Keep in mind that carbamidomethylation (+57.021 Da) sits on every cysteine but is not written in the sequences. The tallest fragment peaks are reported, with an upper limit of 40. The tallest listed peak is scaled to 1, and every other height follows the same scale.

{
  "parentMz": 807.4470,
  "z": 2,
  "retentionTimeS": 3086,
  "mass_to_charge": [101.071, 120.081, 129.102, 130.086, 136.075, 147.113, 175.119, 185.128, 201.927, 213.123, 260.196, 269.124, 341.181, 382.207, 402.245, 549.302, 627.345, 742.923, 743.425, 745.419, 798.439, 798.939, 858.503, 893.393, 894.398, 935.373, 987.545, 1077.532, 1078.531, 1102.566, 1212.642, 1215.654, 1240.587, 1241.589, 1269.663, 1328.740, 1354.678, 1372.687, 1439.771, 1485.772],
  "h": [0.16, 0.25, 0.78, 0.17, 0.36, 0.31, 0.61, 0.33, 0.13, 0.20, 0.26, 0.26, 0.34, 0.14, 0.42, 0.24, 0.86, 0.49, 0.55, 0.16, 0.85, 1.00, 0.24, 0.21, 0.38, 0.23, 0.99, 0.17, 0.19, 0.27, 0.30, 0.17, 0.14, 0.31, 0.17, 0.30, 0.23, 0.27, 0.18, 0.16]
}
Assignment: ERLLDELTLEGVAR
Reliability: firm
PTMs: none | Mass error: +0.6 ppm | Protein match: NAD-dependent protein deacetylase sirtuin-2 (SIRT2, Q8IXJ6) | Protein positions: 56-69 | Organism: Homo sapiens | Precursor neutral mass: 1612.879 Da | Stretches of unproven order: T8-E10, V12-A13
Peak assignments:
798.939  precursor-NH3^2
987.545  y9
627.345  b5
798.439  precursor-H2O^2
175.119  y1
743.425  y13^2 isotope
742.923  y13^2
402.245  y4
1328.740  y12
1212.642  b10
1102.566  y10
269.124  b2-NH3
858.503  y8
1439.771  b13
1215.654  y11
1269.663  b11
745.419  y7
382.207  b3-NH3

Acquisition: Organism: Homo sapiens. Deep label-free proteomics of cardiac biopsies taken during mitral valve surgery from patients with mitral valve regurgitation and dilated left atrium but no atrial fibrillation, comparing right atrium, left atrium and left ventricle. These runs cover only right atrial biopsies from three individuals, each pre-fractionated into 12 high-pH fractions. The proteins underwent trypsin digestion. MS2 spectra: HCD, acquired on Q Exactive.